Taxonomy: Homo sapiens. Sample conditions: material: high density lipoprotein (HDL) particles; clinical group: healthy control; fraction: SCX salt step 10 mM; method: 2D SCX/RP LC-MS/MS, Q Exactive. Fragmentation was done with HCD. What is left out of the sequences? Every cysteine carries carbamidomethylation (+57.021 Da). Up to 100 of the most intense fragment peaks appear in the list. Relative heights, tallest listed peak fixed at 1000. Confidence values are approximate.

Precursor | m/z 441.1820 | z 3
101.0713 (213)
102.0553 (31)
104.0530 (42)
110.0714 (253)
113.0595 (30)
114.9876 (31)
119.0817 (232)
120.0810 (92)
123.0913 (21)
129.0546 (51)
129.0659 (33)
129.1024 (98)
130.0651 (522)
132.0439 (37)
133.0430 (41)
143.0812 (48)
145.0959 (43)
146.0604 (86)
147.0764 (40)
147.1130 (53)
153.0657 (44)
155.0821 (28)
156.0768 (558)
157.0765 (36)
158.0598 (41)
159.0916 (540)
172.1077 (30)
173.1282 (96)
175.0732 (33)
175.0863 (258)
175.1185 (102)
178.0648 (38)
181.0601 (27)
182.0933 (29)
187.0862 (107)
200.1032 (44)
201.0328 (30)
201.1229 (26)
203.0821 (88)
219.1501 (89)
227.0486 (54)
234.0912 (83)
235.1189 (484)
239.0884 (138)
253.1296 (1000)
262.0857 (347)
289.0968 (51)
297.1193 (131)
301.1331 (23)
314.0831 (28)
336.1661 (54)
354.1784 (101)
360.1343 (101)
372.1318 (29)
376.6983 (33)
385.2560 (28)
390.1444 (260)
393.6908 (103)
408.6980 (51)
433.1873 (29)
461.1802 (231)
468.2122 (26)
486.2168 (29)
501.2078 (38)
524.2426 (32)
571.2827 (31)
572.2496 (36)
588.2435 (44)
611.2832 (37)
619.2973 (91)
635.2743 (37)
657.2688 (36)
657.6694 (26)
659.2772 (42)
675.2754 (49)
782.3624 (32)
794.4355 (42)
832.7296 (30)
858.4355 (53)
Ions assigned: 253.1296 y2, 156.0768 y1, 159.0916 W immonium, 235.1189 y2-H2O, 262.0857 b2, 390.1444 b3, 110.0714 H immonium, 461.1802 b4, 101.0713 Q immonium, 354.1784 y3, 360.1343 internal CQA, 234.0912 a2, 336.1661 y3-H2O, 289.0968 internal CQ, 675.2754 y6, 588.2435 y5, 200.1032 internal QA, 104.0530 M immonium, 133.0430 C(cam) immonium, 147.0764 internal SS-CO, 501.2078 y4, 611.2832 y6-CH4SO, 657.2688 y6-H2O, 175.0732 internal SS, 524.2426 y5-CH4SO, 172.1077 internal QA-CO, 372.1318 b3-H2O, 433.1873 a4
Leading candidate: TCQAWSSM[+15.9949]TPH
Probability correct: 0.99
Formula: C54H80N16O19S2 | Calculated mass: 1320.5227 Da | Mass error: +1.1 ppm | Matched intensity: 58% | Cleavages seen: 9 of 10